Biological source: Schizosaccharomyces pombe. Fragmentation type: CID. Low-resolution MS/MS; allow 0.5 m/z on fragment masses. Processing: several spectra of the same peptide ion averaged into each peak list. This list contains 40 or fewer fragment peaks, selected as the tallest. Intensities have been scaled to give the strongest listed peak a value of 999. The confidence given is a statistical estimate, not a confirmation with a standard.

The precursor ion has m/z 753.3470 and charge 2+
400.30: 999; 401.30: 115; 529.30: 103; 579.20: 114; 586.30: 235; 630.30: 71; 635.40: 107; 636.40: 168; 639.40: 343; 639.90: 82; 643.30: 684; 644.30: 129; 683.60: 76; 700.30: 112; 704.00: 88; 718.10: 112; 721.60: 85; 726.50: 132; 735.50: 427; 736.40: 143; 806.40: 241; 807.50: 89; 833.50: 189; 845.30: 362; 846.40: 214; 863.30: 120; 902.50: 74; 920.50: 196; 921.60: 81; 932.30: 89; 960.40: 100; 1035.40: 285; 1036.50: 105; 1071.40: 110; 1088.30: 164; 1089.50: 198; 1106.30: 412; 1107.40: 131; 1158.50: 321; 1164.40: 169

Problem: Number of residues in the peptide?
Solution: Residue count: 14.

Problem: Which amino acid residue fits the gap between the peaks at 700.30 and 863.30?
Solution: The difference is 163.00, which corresponds to tyrosine (Y), residue mass 163.06.

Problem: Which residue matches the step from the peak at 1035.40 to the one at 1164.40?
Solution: Gap of 129.00 observed, consistent with residue mass 129.04 for glutamate (E).

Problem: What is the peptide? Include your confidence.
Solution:
* EVLEDNYGGEPAGR, 0.99

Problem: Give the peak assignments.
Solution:
400.30: y4+
643.30: y7+
1106.30: b10+
845.30: b7-H2O+
639.40: y12++
1035.40: y10+
806.40: y8+
586.30: y6+ or b5+
846.40: b7-H2O+ M+1
1089.50: b10-NH3+
920.50: y9+ or b8+
1164.40: y11+
1088.30: b10-H2O+
1107.40: b10+ M+1
644.30: y7+ M+1
863.30: b7+
401.30: y4+ M+1
700.30: b6+
1036.50: y10+ M+1
529.30: y5+
960.40: b9-NH3+
807.50: y8+ M+1
630.30: y12-H2O++

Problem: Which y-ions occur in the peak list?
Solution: y4, y5, y7, y8, y10, y11 and y12.

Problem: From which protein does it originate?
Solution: Ubiquitin carboxyl-terminal hydrolase 15 (ubp15, Q9UTT1), residues 509 to 522.

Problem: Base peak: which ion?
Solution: The peak at m/z 400.30 comes from y4+, that is, the last 4 residues (PAGR), charge 1+.